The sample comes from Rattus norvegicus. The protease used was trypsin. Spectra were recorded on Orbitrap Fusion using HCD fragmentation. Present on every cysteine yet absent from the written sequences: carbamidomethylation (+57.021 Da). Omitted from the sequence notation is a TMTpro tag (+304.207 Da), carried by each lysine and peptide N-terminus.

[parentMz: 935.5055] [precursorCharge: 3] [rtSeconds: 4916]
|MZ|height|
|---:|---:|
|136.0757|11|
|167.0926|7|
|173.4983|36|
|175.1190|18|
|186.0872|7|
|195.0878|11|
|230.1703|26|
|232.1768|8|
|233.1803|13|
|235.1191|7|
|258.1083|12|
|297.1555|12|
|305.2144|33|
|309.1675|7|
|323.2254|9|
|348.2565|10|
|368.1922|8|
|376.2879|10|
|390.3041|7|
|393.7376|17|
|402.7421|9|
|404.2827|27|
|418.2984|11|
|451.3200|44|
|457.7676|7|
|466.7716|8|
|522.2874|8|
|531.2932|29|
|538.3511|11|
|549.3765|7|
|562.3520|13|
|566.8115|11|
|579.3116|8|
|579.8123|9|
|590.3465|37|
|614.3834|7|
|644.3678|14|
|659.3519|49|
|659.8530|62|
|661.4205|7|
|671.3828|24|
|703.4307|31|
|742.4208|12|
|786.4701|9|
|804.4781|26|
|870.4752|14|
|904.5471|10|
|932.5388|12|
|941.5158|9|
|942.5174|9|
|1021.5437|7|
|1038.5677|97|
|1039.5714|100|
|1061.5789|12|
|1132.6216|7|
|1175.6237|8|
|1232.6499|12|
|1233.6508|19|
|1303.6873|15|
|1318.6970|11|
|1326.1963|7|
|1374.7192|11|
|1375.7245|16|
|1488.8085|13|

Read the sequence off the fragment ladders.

A neutral mass of 2803.495 Da follows from the precursor at m/z 935.5055 with charge 3+.

y series (read from the C-terminus; start 19.018, water plus a proton):
y1 175.1190: +156.1012 = R
y? 671.3828: +496.2638 = a gap of unknown composition
y? 742.4208: +71.0380 = A
y? 870.4752: +128.0544 = Q
y? 941.5158: +71.0406 = A
y? 1038.5677: +97.0519 = P
y? 1175.6237: +137.0560 = H
y? 1232.6499: +57.0262 = G
y? 1303.6873: +71.0374 = A
y? 1374.7192: +71.0319 = A
MH+ exceeds the last y ion by 1429.78, corresponding to a gap of unknown composition

b series read N-terminus first; origin at a proton (1.007):
b1 404.2827: +403.2754 = V with the terminal +304.21
b? 590.3465: +186.0638 = a gap (could be W, or A + D, or E + G, in either order)
b? 703.4307: +113.0842 = L/I
b? 804.4781: +101.0474 = T
b? 932.5388: +128.0607 = Q
b? 1061.5789: +129.0401 = E
b? 1132.6216: +71.0427 = A

From b 1132.6216, y 1374.7192 and the neutral mass: 298.17 = a gap of unknown composition

Reading, N- to C-terminus: V<186.0638>LTQEA<298.17>AAGHPAQA<496.2638>R (unresolved stretches are given as masses). Any L could be I.

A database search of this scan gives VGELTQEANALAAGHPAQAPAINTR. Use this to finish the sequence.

186.0638 Da is GE, whose residues add up to 186.064.
298.17 Da is NAL, whose residues add up to 298.164.
496.2638 Da is PAINT, whose residues add up to 496.265.
Total: 2803.490 Da calculated, 2803.495 Da from the precursor.

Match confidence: confident
Fragment annotation:
y1 175.1190
y6 671.3828
y7 742.4208
y8 870.4752
y9 941.5158
y10 1038.5677
y11 1175.6237
y12 1232.6499
y13 1303.6873
y14 1374.7192
b1 404.2827
b3 590.3465
b4 703.4307
b5 804.4781
b6 932.5388
b7 1061.5789
b8 1132.6216
y10-NH3 1021.5437
y11-H2O++ 579.3116
b5-H2O 786.4701
a1 376.2879
a3 562.3520
a6 904.5471
internal PAQ 297.1555
internal PAQA 368.1922
tag ion 305.2144
y11-H2O++ iso1 579.8123
y9 iso1 942.5174
y10 iso1 1039.5714
y14 iso1 1375.7245